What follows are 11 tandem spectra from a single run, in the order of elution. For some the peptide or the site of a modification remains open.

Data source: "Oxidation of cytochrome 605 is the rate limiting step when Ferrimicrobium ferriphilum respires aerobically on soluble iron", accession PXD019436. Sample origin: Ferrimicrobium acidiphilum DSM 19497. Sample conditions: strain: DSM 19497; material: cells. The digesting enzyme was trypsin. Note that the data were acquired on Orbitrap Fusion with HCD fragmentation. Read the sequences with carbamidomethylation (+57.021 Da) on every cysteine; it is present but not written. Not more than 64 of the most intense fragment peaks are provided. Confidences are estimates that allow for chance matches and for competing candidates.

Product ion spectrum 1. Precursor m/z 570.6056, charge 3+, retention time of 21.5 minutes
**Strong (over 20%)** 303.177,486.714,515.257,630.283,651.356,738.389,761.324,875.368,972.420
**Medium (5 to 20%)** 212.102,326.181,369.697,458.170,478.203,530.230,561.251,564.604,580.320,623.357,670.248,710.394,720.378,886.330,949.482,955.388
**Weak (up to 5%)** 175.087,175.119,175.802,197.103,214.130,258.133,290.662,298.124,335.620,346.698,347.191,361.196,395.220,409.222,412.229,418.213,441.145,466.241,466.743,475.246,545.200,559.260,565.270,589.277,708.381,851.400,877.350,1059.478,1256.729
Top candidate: GRPTPAASPNMDPDQR
Certainty: confident, 99%
Chemical formula: C69H112N24O25S
Precursor error: -0.1 ppm
Bonds covered: 11 of 15
Precursor neutral mass: 1708.795 Da
Peaks accounted for: 175.12 = y1, 197.10 = b2-NH3, 212.10 = internal PN, 214.13 = b2, 258.13 = y4++, 290.66 = b6++, 303.18 = y2, 326.18 = b7++, 369.70 = b8++, 409.22 = b9-H2O++, 412.23 = b4, 458.17 = internal PNMD, 466.24 = b10-H2O++, 466.74 = b10-H2O++ M+1, 475.25 = b10++, 478.20 = y8-NH3++, 486.71 = y8++, 515.26 = y4, 530.23 = y9++, 564.60 = prec-H2O+++, 580.32 = b6, 589.28 = b12-H2O++, 630.28 = y5, 651.36 = b7, 670.25 = internal PNMDPD, 710.39 = a8, 720.38 = b8-H2O, 738.39 = b8, 761.32 = y6, 875.37 = y7, 949.48 = b10, 955.39 = y8-NH3, 972.42 = y8

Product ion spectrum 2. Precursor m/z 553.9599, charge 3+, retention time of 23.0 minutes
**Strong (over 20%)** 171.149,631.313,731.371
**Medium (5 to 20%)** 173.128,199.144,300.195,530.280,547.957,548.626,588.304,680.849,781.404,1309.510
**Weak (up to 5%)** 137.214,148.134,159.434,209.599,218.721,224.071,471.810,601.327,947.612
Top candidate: VVTVSDGVVAGTREDR
Certainty: probable, 90%
Chemical formula: C68H118N22O26
Precursor error: -0.5 ppm
Bonds covered: 4 of 15
Precursor neutral mass: 1658.858 Da
Peaks accounted for: 171.15 = a2, 199.14 = b2, 300.20 = b3, 530.28 = y10++, 547.96 = prec-H2O+++, 601.33 = b6, 631.31 = y12++, 680.85 = y13++, 731.37 = y14++

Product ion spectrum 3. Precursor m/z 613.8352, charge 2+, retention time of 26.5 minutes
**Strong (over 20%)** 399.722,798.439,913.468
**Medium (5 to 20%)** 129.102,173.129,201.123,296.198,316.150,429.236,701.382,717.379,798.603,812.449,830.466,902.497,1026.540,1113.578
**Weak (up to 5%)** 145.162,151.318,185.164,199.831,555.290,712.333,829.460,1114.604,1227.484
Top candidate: LSLDPPSTTAPK
Certainty: probable, 90%
Chemical formula: C54H91N13O19
Precursor error: +0.3 ppm
Bonds covered: 5 of 11
Precursor neutral mass: 1225.656 Da
Peaks accounted for: 129.10 = y1-H2O, 173.13 = a2, 201.12 = b2, 296.20 = b3-H2O, 316.15 = internal SLD, 399.72 = y8++, 429.24 = b4, 701.38 = y7, 798.44 = y8, 913.47 = y9, 1026.54 = y10, 1113.58 = y11

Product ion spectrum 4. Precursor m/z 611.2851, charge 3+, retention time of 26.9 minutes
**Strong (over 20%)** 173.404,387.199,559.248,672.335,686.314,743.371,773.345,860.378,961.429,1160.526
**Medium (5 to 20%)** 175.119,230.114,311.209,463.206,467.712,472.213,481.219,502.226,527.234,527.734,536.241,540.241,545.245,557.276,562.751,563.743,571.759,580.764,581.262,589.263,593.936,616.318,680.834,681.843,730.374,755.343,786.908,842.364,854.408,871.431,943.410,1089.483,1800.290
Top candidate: GDRDLESSTQALGDPDR
Certainty: confident, 99%
Chemical formula: C72H118N24O32
Precursor error: -0.5 ppm
Bonds covered: 11 of 16
Precursor neutral mass: 1830.833 Da
Peaks accounted for: 175.12 = y1, 230.11 = internal TQ, 387.20 = y3, 472.21 = b9-H2O++, 481.22 = b9++, 502.23 = y4, 536.24 = b10-H2O++, 540.24 = b5-NH3, 545.25 = b10++, 557.28 = b5, 559.25 = y5, 571.76 = b11-H2O++, 580.76 = b11++, 581.26 = b11++ M+1, 672.34 = y6, 686.31 = b6, 743.37 = y7, 755.34 = b7-H2O, 773.35 = b7, 842.36 = b8-H2O, 854.41 = y8-NH3, 860.38 = b8, 871.43 = y8, 943.41 = b9-H2O, 961.43 = b9, 1089.48 = b10, 1160.53 = b11

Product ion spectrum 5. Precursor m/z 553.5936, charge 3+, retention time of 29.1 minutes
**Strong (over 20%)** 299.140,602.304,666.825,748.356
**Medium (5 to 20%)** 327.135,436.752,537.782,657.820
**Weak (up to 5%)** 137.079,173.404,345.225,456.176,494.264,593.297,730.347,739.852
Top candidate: YYEESDLREELGR
Certainty: confident, 99%
Chemical formula: C71H107N19O27
Precursor error: +0.4 ppm
Bonds covered: 7 of 12
Precursor neutral mass: 1657.759 Da
Peaks accounted for: 299.14 = a2, 327.14 = b2, 345.23 = y3, 436.75 = y7++, 456.18 = b3, 494.26 = y8++, 537.78 = y9++, 593.30 = y10-H2O++, 602.30 = y10++, 657.82 = y11-H2O++, 666.83 = y11++, 748.36 = y12++

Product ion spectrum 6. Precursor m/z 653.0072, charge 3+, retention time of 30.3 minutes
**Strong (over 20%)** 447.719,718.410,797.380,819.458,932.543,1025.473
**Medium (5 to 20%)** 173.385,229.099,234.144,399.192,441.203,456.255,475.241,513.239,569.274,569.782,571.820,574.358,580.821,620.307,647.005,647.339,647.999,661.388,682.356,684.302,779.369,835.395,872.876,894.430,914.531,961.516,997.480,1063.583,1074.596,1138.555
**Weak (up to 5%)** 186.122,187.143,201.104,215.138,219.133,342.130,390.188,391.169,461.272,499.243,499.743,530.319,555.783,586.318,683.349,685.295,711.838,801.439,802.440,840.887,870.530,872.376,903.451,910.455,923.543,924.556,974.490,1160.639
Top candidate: LARDPEDPMLTGSLNISK
Certainty: confident, 99%
Chemical formula: C83H141N23O29S
Precursor error: +0.6 ppm
Bonds covered: 11 of 17
Precursor neutral mass: 1956.000 Da
Peaks accounted for: 187.14 = internal LT-CO, 201.10 = internal PM-CO, 215.14 = internal LT, 229.10 = internal PM, 234.14 = y2, 342.13 = internal DPE, 390.19 = b7-H2O++, 399.19 = b7++, 447.72 = b8++, 456.26 = b4, 461.27 = y4, 513.24 = b9++, 569.78 = b10++, 571.82 = y11-H2O++, 574.36 = y5, 580.82 = y11++, 620.31 = b11++, 647.01 = prec-H2O+++, 647.34 = prec-NH3+++, 661.39 = y6, 682.36 = b6, 718.41 = y7, 779.37 = b7-H2O, 797.38 = b7, 819.46 = y8, 894.43 = b8, 914.53 = y9-H2O, 932.54 = y9, 997.48 = a9, 1025.47 = b9, 1063.58 = y10, 1138.56 = b10, 1160.64 = y11

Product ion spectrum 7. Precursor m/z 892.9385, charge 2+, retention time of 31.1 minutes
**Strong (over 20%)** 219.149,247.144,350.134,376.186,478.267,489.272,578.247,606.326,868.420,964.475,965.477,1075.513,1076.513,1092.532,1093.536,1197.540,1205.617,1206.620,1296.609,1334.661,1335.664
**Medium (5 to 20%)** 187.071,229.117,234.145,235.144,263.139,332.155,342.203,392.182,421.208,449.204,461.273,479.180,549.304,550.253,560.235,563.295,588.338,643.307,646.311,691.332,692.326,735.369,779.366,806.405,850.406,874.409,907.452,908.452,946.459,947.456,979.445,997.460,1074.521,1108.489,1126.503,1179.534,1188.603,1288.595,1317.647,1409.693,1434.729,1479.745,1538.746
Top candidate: FVEIVAEEPQHTVSEA
Certainty: confident, 99%
Chemical formula: C79H121N19O28
Precursor error: -0.2 ppm
Bonds covered: 9 of 15
Precursor neutral mass: 1783.862 Da
Peaks accounted for: 219.15 = a2, 247.14 = b2, 342.20 = internal VEI, 376.19 = b3, 461.27 = a4, 489.27 = b4, 563.30 = internal PQHTV, 588.34 = b5, 643.31 = y6, 850.41 = y8-H2O, 868.42 = y8, 979.45 = y9-H2O, 997.46 = y9, 1108.49 = y10-H2O, 1126.50 = y10, 1179.53 = y11-H2O, 1197.54 = y11, 1296.61 = y12, 1409.69 = y13, 1479.75 = b13, 1538.75 = y14
Probably co-isolated: GEYVEIQGTAEGAPFSK [z=2] - 187.07 = b2, 234.15 = y2, 350.13 = b3, 449.20 = b4, 478.27 = y4, 549.30 = y5, 578.25 = b5, 606.33 = y6, 691.33 = b6, 735.37 = y7, 806.41 = y8, 907.45 = y9, 964.48 = y10, 1092.53 = y11, 1205.62 = y12, 1334.66 = y13

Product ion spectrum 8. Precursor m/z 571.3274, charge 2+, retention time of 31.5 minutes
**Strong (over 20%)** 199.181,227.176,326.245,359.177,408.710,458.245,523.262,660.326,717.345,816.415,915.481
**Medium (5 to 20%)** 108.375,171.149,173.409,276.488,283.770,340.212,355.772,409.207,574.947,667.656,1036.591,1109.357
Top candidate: LIVVGHSFGGR
Certainty: confident, 99%
Chemical formula: C52H84N16O13
Precursor error: -0.1 ppm
Bonds covered: 5 of 10
Precursor neutral mass: 1140.640 Da
Peaks accounted for: 199.18 = a2, 227.18 = b2, 326.25 = b3, 359.18 = y7++, 408.71 = y8++, 458.25 = y9++, 523.26 = y5, 660.33 = y6, 717.35 = y7, 816.42 = y8, 915.48 = y9

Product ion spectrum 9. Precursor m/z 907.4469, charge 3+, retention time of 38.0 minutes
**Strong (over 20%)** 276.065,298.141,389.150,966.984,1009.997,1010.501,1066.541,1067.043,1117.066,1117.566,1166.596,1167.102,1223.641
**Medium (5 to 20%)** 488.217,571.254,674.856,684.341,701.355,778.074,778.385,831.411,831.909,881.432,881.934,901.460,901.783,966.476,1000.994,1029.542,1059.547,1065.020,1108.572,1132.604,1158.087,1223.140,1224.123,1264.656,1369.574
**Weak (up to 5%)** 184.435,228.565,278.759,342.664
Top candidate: DCIVTISGISHHHGFPALWTTDAGK
Certainty: probable, 90%
Chemical formula: C121H182N34O36S
Precursor error: +0.4 ppm
Bonds covered: 10 of 24
Precursor neutral mass: 2719.319 Da
Peaks accounted for: 276.07 = b2, 389.15 = b3, 488.22 = b4, 571.25 = b5-H2O, 684.34 = b6-H2O, 778.39 = y7, 881.43 = y16++, 881.93 = y16++ M+1, 901.78 = prec-NH3+++, 966.48 = y18++, 966.98 = y18++ M+1, 1000.99 = y19-H2O++, 1010.00 = y19++, 1010.50 = y19++ M+1, 1059.55 = y10, 1065.02 = b19++, 1066.54 = y20++, 1067.04 = y20++ M+1, 1117.07 = y21++, 1117.57 = y21++ M+1, 1158.09 = y22-NH3++, 1166.60 = y22++, 1167.10 = y22++ M+1, 1223.14 = y23++, 1223.64 = y23++ M+1

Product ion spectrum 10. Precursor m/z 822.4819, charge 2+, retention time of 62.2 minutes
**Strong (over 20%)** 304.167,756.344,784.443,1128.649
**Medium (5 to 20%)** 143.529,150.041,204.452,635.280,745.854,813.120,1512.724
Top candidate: FGVIVPVMALAGSLAAK
Certainty: possible, 60%
Precursor neutral mass: 1642.949 Da
Peaks accounted for: 304.17 = b3, 784.44 = y9-NH3, 1128.65 = y12

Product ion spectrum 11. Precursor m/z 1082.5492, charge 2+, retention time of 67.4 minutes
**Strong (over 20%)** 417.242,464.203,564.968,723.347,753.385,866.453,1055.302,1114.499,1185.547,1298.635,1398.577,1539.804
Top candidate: LPVDAEQILADYLGEYAQR
Certainty: probable, 90%
Chemical formula: C97H150N24O32
Precursor error: -0.4 ppm
Bonds covered: 6 of 18
Precursor neutral mass: 2163.084 Da
Peaks accounted for: 723.35 = y6, 753.39 = b7, 866.45 = b8, 1114.50 = y9, 1185.55 = y10, 1298.64 = y11, 1539.80 = y13